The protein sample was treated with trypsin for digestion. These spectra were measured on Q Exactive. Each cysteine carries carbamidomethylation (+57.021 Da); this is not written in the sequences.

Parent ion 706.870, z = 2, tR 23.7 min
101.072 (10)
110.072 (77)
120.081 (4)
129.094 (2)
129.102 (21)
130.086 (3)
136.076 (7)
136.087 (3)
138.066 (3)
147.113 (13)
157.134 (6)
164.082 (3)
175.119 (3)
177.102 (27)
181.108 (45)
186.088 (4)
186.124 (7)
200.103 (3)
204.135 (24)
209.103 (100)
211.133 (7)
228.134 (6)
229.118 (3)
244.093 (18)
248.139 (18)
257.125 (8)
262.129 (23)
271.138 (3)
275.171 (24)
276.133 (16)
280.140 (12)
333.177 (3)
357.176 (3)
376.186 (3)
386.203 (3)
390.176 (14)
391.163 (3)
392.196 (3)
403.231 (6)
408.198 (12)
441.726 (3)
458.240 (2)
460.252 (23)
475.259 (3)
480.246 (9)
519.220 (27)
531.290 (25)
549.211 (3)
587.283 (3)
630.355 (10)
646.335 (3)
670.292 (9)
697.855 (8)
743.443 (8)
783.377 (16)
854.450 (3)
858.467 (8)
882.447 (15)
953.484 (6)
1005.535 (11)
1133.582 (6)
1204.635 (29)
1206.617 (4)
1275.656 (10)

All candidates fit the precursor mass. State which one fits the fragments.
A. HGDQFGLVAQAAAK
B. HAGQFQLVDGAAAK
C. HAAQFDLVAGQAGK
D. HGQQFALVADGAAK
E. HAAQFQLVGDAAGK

Option C: HAAQFDLVAGQAGK.

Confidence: very strong
What each peak is:
  101.07 imm Q
  110.07 imm H
  120.08 imm F
  129.10 y1-H2O
  130.09 y1-NH3
  147.11 y1
  181.11 a2
  186.09 int. GQ
  186.12 y2-H2O
  200.10 int. AQ
  204.14 y2
  209.10 b2
  228.13 int. VAG
  229.12 int. DL
  248.14 int. QF-CO
  257.13 int. AGQ
  262.13 b3-H2O
  271.14 int. AAQ
  275.17 y3
  276.13 int. QF
  280.14 b3
  376.19 int. FDL
  386.20 y4-NH3
  391.16 int. QFD
  392.20 b7++
  403.23 y4
  408.20 b4
  441.73 b8++
  460.25 y5
  475.26 int. FDLV
  531.29 y6
  630.36 y7
  670.29 b6
  697.86 precursor-H2O++
  743.44 y8
  783.38 b7
  854.45 a8
  858.47 y9
  882.45 b8
  953.48 b9
  1005.54 y10
  1133.58 y11
  1204.64 y12
  1275.66 y13